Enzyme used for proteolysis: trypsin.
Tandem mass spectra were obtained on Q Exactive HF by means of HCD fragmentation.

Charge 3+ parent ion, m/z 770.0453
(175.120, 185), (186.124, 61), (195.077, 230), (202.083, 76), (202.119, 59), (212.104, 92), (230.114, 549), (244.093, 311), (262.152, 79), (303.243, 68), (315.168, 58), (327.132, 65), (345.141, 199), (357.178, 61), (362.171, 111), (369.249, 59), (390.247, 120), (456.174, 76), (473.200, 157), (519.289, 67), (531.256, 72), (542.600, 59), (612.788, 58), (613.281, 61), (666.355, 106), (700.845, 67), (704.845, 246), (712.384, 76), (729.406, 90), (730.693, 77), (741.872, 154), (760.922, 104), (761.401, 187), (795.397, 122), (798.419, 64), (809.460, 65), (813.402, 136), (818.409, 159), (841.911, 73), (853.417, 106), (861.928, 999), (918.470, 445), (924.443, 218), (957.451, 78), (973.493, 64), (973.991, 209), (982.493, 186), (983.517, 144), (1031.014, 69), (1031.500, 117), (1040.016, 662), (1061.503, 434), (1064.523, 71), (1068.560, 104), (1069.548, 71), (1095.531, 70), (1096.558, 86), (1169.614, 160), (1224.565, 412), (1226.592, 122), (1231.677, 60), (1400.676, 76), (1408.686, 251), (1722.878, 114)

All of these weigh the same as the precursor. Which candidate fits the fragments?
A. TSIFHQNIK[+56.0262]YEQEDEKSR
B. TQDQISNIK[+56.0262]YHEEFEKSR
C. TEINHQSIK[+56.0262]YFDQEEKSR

B: TQDQISNIK[+56.0262]YHEEFEKSR. Count of matched b and y ions: 5 for A, 21 for B and 5 for C.

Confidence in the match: strong
Fragment annotation:
175.120 y1
202.083 SN internal
202.119 a2
212.104 b2-H2O
230.114 b2
244.093 QD internal
262.152 y2
315.168 ISN internal
327.132 b3-H2O
345.141 b3
357.178 DQI internal
390.247 y3
456.174 b4-NH3
473.200 b4
519.289 y4
531.256 y8 2+
612.788 y9 2+
666.355 y5
704.845 y10 2+
795.397 y6
818.409 y12 2+
853.417 y13-NH3 2+
861.928 y13 2+
918.470 y14 2+
924.443 y7
973.493 y15-H2O 2+
973.991 y15-NH3 2+
982.493 y15 2+
1031.014 y16-H2O 2+
1031.500 y16-NH3 2+
1040.016 y16 2+
1061.503 y8
1095.531 y17-NH3 2+
1224.565 y9
1408.686 y10